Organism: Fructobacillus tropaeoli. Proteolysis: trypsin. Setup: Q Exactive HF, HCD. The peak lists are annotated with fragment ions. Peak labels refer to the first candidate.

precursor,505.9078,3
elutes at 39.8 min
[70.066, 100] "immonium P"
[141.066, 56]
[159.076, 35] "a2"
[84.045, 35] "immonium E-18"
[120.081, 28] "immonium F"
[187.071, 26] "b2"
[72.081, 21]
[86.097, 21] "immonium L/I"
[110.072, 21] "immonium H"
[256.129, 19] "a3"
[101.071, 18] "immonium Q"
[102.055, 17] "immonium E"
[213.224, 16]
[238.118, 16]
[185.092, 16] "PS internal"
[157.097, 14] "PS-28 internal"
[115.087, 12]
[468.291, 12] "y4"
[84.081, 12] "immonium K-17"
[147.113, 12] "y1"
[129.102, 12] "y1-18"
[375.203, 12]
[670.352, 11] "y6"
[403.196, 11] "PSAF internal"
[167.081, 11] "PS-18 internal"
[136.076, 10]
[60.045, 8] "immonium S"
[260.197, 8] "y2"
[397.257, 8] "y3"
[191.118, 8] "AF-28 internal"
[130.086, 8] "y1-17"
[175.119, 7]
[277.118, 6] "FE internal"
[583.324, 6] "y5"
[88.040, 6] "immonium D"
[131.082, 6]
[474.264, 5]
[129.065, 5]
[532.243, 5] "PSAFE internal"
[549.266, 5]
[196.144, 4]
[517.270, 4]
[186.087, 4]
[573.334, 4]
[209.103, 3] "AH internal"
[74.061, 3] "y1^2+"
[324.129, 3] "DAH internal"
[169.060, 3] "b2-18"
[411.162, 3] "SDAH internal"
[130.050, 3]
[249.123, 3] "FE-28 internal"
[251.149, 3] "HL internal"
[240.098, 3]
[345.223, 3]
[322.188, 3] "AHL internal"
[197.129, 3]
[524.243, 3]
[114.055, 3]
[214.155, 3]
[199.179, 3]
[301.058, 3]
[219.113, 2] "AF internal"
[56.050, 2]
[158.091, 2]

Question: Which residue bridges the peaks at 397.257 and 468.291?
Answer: Gap: 71.034 | Match: alanine (A) | Residue mass: 71.037

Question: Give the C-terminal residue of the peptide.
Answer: Residue: lysine (K).

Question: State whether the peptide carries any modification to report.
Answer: No modifications to list.

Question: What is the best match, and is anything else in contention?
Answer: ADPSAFEQSDAHLK (prob. 99%)

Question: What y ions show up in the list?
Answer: y1, y2, y3, y4, y5 and y6.

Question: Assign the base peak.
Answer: m/z 70.066 = immonium P; the immonium ion of proline.